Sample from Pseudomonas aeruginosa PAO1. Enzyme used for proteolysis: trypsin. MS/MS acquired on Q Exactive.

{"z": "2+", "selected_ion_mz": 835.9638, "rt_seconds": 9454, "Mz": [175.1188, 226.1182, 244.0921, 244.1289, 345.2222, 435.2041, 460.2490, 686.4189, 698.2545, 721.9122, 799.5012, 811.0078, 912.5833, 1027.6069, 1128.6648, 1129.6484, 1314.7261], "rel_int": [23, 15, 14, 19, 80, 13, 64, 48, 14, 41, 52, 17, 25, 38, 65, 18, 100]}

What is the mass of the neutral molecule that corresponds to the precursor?
In daltons, 1669.913, from (m/z − 1.00728) × 2.

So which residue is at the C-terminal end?
Residue: arginine (R).

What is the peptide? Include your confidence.
LDKGETDLILIDLGR (confidence 0.90)

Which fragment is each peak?
- y1, 175.1188
- y3, 345.2222
- y4, 460.2490
- y6, 686.4189
- y7, 799.5012
- y8, 912.5833
- y9, 1027.6069
- y10, 1128.6648
- y12, 1314.7261
- y13++, 721.9122
- internal-DK, 244.1289

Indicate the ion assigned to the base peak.
m/z 1314.7261: y12, the last 12 residues (GETDLILIDLGR), charge 1+.

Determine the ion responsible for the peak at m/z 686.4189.
m/z 686.4189 = y6; the last 6 residues (LIDLGR), charge 1+.